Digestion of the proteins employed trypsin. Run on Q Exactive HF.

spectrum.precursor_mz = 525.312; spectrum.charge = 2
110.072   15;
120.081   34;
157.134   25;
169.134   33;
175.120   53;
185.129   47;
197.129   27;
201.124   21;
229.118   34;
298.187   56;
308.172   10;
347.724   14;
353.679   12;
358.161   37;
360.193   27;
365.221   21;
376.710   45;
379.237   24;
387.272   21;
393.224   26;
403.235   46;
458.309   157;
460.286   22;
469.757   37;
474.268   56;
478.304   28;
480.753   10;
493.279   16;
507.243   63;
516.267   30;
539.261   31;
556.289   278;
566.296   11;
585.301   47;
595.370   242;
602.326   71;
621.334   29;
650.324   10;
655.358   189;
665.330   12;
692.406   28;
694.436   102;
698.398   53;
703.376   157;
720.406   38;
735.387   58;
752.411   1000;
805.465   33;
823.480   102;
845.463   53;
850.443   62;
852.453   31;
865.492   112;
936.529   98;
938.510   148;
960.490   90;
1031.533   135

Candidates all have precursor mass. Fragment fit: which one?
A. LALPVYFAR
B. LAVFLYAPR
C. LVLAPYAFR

The answer is A. Matches (b and y ions) = 9 for A, 4 for B and 4 for C.

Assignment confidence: 99%
Labelled peaks: immonium F = 120.081, a2+ = 157.134, y1+ = 175.120, b2+ = 185.129, internal-PVY = 360.193, y6++ = 376.710, y3+ = 393.224, y4-NH3+ = 539.261, y4+ = 556.289, y5+ = 655.358, y6-NH3+ = 735.387, y6+ = 752.411, y7+ = 865.492, y8+ = 936.529
Further peaks fit a co-eluting peptide: VPPAINQFTQALDR [z=3] - b2+ = 197.129, b4+ = 365.221, y4+ = 474.268, b5+ = 478.304, y5+ = 602.326, y6+ = 703.376, b7+ = 720.406, y7+ = 850.443